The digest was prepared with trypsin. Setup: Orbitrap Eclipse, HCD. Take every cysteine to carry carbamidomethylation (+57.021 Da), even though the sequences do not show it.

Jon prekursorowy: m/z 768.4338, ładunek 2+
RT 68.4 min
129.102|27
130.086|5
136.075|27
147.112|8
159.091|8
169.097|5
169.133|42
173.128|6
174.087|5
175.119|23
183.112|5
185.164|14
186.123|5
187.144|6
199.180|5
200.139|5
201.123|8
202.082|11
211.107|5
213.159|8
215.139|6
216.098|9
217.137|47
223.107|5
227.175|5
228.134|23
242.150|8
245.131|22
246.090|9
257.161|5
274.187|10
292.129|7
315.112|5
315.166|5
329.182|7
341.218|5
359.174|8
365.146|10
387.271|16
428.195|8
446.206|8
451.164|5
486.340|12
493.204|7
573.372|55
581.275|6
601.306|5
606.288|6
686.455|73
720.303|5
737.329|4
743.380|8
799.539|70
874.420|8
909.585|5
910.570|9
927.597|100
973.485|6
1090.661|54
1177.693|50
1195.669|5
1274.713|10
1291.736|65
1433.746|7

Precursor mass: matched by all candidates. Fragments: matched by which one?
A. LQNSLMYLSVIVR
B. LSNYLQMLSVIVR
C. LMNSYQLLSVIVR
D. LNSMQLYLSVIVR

Pick C, LMNSYQLLSVIVR.

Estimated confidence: 0.99
Fragment assignments:
175.119 y1
274.187 y2
387.271 y3
486.340 y4
573.372 y5
686.455 y6
799.539 y7
927.597 y8
1090.661 y9
1177.693 y10
1291.736 y11
245.131 b2
359.174 b3
446.206 b4
737.329 b6
257.161 y2-NH3
909.585 y8-H2O
910.570 y8-NH3
1274.713 y11-NH3
428.195 b4-H2O
720.303 b6-NH3
217.137 a2
173.128 LS-CO internal
174.087 NS-CO internal
183.112 LS-H2O internal
185.164 VI-CO internal
199.180 LL-CO internal
201.123 LS internal
202.082 NS internal
213.159 VI internal
227.175 LL internal
242.150 QL internal
246.090 MN internal
292.129 YQ internal
365.146 NSY internal
493.204 NSYQ internal
136.075 imm(Y)